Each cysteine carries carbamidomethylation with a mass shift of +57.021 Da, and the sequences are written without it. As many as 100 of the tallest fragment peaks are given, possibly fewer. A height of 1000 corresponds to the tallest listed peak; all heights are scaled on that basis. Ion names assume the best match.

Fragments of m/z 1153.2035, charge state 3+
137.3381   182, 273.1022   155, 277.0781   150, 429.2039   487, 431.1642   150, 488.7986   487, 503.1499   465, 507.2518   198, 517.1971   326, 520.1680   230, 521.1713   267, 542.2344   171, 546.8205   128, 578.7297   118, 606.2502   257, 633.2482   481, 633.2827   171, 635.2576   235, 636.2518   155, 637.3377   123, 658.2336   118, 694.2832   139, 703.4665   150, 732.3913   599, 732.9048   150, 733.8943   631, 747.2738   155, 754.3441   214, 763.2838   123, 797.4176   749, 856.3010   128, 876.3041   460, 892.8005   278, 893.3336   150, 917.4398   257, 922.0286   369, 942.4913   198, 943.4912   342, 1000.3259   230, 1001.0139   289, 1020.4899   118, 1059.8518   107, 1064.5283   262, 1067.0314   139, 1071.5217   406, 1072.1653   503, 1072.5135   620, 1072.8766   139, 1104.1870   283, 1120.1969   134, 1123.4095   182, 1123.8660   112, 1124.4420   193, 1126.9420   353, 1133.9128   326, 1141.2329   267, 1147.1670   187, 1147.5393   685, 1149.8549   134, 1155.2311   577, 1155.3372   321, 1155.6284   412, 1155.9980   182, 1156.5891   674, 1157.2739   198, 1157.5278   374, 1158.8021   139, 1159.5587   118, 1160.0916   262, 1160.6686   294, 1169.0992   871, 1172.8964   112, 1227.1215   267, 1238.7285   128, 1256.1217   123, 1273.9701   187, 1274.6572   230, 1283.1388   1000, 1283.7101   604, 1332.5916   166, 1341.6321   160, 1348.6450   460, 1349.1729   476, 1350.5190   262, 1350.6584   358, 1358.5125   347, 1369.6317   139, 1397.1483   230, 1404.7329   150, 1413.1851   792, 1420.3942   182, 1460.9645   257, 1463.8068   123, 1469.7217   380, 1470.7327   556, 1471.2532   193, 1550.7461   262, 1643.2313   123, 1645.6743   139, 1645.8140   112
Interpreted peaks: 488.7986: y8^2+, 1463.8068: y13, 732.3913: y13^2+, 942.4913: y17^2+, 1169.0992: y21^2+, 1283.1388: y24^2+ +GGN, 1348.6450: y25^2+ +M, 1413.1851: y26^2+ +E, 1469.7217: y27^2+ +I, 520.1680: b4, 633.2482: b5 +I, 893.3336: b7 +EM, 1160.0916: y21-H2O^2+, 876.3041: b7-NH3, 1147.5393: precursor-NH3^3+
Proposed sequence: NMNCIEMGGNPLENSGFEPGAFDGLKLNYLR
Conf.: 90%
Mods: only the fixed ones
Precursor mass error: -0.4 ppm
Cleavages seen: 8 of 30
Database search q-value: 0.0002
Precursor neutral mass: 3456.589 Da

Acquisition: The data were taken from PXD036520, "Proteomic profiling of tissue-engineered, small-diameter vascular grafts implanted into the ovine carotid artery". Origin (species): Ovis aries. Enzymatic digestion was performed using trypsin. Recorded on timsTOF Pro.